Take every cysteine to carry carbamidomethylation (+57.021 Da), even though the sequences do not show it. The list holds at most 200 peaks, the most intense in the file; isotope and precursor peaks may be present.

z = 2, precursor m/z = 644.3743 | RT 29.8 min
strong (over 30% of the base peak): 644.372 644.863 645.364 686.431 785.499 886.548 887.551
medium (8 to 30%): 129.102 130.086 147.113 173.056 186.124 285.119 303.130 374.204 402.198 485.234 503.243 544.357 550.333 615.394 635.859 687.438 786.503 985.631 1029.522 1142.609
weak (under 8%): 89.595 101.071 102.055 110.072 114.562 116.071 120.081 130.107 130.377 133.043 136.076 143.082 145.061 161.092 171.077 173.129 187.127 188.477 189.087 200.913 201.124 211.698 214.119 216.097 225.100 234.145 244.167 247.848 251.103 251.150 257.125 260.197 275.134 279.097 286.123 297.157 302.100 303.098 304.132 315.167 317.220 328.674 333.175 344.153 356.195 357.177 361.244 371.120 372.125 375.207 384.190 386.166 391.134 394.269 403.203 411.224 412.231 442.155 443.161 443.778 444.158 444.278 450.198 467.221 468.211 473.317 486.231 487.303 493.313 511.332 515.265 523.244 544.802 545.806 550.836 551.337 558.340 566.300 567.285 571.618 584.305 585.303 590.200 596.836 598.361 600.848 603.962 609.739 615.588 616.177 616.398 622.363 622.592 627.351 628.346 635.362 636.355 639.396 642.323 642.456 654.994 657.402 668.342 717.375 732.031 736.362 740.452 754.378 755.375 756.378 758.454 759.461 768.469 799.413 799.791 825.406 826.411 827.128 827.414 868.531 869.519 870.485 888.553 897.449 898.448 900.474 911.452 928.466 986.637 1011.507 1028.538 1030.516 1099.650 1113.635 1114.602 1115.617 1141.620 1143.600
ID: STNVTVAAARGIK
ID confidence: confident
Lower-ranked matches: nothing close
Chemical formula: C54H98N18O18
Precursor error: +2.6 ppm
Explained intensity: 61%
Bonds covered: 11 of 12
Taxon: Homo sapiens
Order taken from the database: S1-T2
Peak assignments:
ion	m/z
y1-H2O	129.102
y1-NH3	130.086
y1-H2O isotope	130.107
int AA	143.082
y1	147.113
a2	161.092
b2-H2O	171.077
int VT-CO	173.129
int NV-CO	186.124
int NV-CO isotope	187.127
b2	189.087
int VT	201.124
int NV	214.119
int TN	216.097
y2	260.197
a3	275.134
b3-H2O	285.119
b3-H2O isotope	286.123
int TNV-H2O	297.157
b3	303.130
b3 isotope	304.132
int TNV	315.167
y3	317.220
a4	374.204
a4 isotope	375.207
b4-H2O	384.190
b4	402.198
b4 isotope	403.203
y9^2+	443.778
y9^2+ isotope	444.278
y4	473.317
b5-H2O	485.234
y10^2+	493.313
b5	503.243
y5	544.357
y11^2+	550.333
y11^2+ isotope	550.836
y11^2+ 2nd isotope	551.337
b6-H2O	584.305
y6	615.394
y6 isotope	616.398
p-H2O^2+	635.362
p-NH3^2+	635.859
p-NH3^2+ isotope	636.355
p^2+	644.372
y7	686.431
y7 isotope	687.438
y8-NH3	768.469
y8	785.499
y8 isotope	786.503
y9-H2O	868.531
y9-NH3	869.519
y9	886.548
y9 isotope	887.551
y9 2nd isotope	888.553
y11	1099.650

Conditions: Taxonomy: Homo sapiens. Experimental condition: strain: U2OS; treatment: hydroxyurea; time: 24 h; extract: His10-SUMO-2 conjugate purification (denaturing). Cleaved with trypsin. The data were collected using HCD fragmentation.